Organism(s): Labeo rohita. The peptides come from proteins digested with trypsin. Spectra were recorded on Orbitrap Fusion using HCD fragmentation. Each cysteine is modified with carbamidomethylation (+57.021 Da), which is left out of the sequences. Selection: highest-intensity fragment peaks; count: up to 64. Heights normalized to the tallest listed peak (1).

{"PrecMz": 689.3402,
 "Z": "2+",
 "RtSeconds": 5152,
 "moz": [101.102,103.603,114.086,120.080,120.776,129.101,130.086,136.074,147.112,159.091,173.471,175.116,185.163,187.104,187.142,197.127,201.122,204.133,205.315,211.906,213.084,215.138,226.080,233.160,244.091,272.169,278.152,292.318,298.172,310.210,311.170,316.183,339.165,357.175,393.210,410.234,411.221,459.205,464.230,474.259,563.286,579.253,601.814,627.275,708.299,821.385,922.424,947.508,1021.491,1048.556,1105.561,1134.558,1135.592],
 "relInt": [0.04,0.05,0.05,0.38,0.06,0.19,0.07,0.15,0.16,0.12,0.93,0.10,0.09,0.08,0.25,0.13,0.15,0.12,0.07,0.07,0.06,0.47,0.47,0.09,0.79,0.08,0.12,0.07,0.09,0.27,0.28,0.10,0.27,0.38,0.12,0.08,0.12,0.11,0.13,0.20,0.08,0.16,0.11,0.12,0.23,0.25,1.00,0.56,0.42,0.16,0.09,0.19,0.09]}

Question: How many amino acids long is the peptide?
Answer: A total of 11 residues.

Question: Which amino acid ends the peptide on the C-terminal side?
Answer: Lysine, written K.

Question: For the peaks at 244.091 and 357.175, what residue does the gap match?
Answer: Observed 113.084, residue mass 113.084, matched to leucine or isoleucine (L/I).

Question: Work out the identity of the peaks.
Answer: 147.112: y1 +K, 278.152: y2 +M, 464.230: y3 +W, 579.253: y4 +D, 708.299: y5 +E, 821.385: y6 +I, 922.424: y7 +T, 1021.491: y8 +V, 1134.558: y9 +L, 244.091: b2 +EN, 357.175: b3 +L, 129.101: y1-H2O, 130.086: y1-NH3, 226.080: b2-H2O, 339.165: b3-H2O, 187.142: internal-TI-CO, 197.127: internal-TI-H2O, 201.122: internal-VT, 215.138: internal-TI, 459.205: internal-TIED, 159.091: Imm-W

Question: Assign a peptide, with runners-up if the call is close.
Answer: ENLVTIEDWMK [99%]

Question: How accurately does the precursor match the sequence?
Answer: The deviation from the calculated m/z of 689.3396 is +0.9 ppm.